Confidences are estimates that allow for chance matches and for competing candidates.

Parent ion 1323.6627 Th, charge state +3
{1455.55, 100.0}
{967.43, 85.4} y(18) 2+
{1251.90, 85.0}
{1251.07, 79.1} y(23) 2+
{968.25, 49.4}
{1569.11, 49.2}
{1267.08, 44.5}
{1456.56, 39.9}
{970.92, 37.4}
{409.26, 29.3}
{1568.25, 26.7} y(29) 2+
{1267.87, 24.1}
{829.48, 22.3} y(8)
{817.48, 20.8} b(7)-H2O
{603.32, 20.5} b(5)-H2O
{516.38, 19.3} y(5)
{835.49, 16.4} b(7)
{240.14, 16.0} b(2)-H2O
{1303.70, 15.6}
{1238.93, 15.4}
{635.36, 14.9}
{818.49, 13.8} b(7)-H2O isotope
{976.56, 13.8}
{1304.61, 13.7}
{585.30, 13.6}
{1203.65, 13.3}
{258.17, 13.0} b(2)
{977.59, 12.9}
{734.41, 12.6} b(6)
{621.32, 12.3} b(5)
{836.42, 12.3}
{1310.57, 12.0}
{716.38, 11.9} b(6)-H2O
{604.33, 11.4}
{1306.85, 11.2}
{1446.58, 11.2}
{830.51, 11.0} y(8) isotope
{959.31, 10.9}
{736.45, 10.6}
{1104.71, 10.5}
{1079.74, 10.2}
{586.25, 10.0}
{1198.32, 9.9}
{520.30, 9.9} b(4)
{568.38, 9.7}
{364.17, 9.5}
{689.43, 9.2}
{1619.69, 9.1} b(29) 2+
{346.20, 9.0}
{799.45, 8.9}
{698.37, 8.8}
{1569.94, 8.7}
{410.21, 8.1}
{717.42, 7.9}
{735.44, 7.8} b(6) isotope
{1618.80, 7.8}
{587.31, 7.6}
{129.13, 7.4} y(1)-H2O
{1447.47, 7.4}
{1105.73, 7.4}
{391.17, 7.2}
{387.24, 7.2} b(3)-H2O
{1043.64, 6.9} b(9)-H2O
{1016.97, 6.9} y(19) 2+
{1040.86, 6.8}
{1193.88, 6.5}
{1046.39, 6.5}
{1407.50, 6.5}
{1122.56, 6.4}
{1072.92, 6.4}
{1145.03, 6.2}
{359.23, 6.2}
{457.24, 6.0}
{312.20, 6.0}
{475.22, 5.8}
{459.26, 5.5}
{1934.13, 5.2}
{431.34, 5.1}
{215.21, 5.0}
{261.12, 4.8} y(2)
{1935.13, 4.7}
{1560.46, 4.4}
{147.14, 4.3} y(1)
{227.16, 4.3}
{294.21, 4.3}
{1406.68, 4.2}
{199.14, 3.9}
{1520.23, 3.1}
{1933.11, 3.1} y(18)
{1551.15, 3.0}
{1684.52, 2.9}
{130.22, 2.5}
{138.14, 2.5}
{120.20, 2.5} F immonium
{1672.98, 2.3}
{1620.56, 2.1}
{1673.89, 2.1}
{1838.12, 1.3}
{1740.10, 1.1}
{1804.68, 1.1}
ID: EQFDTLTPEPPVDPNQEVPPGPPRFQQVPTDALANK
Reliability: 0.90
Modifications: none
Formula: C177H270N46O58
Precursor mass error: +1.8 ppm
Matched intensity: 32%
Cleavages seen: 13 of 35
Protein's organism: Homo sapiens
Precursor neutral mass: 3967.966 Da

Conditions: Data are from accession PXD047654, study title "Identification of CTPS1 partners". Sample species: Homo sapiens. The protease used was trypsin. MS instrument: Orbitrap Fusion | fragmentation: HCD. Expect fragment mass errors of up to 0.5 m/z.